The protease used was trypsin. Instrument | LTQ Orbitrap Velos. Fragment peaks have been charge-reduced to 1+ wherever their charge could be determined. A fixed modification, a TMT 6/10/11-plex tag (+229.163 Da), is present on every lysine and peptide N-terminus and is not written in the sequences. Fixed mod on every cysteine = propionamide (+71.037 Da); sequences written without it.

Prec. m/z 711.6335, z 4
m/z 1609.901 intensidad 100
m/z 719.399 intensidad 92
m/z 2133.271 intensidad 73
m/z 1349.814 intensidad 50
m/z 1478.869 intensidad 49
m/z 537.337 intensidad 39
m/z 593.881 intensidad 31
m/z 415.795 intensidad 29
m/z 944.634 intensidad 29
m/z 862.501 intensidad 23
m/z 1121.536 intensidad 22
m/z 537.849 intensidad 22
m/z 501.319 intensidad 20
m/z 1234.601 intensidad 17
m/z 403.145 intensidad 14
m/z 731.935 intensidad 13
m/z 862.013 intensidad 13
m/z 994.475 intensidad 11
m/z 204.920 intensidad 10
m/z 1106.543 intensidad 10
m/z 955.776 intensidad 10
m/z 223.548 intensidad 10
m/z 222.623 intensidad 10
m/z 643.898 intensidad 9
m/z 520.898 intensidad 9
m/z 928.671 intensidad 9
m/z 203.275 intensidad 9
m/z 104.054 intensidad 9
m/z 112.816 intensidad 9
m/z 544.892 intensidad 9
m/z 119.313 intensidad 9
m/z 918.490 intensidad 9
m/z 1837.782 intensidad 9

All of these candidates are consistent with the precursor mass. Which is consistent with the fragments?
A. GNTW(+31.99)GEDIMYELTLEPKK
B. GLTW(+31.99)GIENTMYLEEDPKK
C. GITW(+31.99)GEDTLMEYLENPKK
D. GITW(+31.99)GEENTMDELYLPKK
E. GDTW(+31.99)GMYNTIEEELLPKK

Option C, GITW(+31.99)GEDTLMEYLENPKK. Matched b and y ions: 2 for A, 4 for B, 12 for C, 4 for D and 2 for E.

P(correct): 90%
Assignments: 1609.901: y9; 719.399: b4; 1349.814: y7; 1478.869: y8; 537.337: y5(2+); 593.881: y6(2+); 415.795: y3(2+); 944.634: y4; 1121.536: b8; 501.319: b3; 1234.601: b9; 403.145: internal GEDT; 862.013: y10(2+); 104.054: M immonium